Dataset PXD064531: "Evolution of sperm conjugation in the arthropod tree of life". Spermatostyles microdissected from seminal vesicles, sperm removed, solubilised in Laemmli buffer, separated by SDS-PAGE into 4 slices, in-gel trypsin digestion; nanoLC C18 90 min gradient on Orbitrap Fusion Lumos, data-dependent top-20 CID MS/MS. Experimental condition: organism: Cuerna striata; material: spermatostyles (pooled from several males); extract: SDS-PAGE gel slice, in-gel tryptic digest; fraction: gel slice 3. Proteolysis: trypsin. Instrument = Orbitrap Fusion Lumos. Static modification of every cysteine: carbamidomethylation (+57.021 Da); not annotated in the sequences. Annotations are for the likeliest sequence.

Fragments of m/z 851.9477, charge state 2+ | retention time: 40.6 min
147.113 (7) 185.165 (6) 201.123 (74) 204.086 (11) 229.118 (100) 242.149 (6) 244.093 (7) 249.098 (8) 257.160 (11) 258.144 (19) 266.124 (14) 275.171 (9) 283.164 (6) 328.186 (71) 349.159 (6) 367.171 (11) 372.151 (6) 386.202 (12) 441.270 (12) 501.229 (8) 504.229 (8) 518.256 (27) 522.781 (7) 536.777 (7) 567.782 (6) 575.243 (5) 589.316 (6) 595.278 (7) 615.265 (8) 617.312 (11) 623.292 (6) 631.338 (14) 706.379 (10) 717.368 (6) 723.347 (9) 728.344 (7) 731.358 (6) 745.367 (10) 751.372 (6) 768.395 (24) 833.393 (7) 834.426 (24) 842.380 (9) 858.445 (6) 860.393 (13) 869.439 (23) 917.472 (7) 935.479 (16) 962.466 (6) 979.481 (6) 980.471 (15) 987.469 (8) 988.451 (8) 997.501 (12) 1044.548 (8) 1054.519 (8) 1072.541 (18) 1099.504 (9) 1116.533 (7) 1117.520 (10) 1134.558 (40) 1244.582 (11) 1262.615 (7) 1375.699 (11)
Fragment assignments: 147.113 y1 | 275.171 y2 | 518.256 y4 | 631.338 y5 | 768.395 y6 | 869.439 y7 | 997.501 y8 | 1134.558 y9 | 567.782 y9++ | 1262.615 y10 | 1375.699 y11 | 229.118 b2 | 328.186 b3 | 441.270 b4 | 706.379 b6 | 834.426 b7 | 935.479 b8 | 1072.541 b9 | 536.777 b9++ | 257.160 y2-H2O | 258.144 y2-NH3 | 386.202 y3-H2O | 501.229 y4-NH3 | 751.372 y6-NH3 | 979.481 y8-H2O | 980.471 y8-NH3 | 1116.533 y9-H2O | 1117.520 y9-NH3 | 1244.582 y10-H2O | 623.292 y10-NH3++ | 917.472 b8-H2O | 1054.519 b9-H2O | 201.123 a2 | 1044.548 a9 | 242.149 LQ internal | 244.093 NE internal | 266.124 QH internal | 349.159 HQT-H2O internal | 367.171 HQT internal | 372.151 NEQ internal | 504.229 HQTH internal
Peptide candidates:
1. DIVLQHQTHINEQK	almost certain, 99%
Chemical formula: C73H119N23O24 | Monoisotopic mass: 1701.8798 Da | Mass error: +0.6 ppm | Bonds covered: 11 of 13 | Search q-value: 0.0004 | Precursor neutral mass: 1701.881 Da | Peptide ends: one end was not made by the enzyme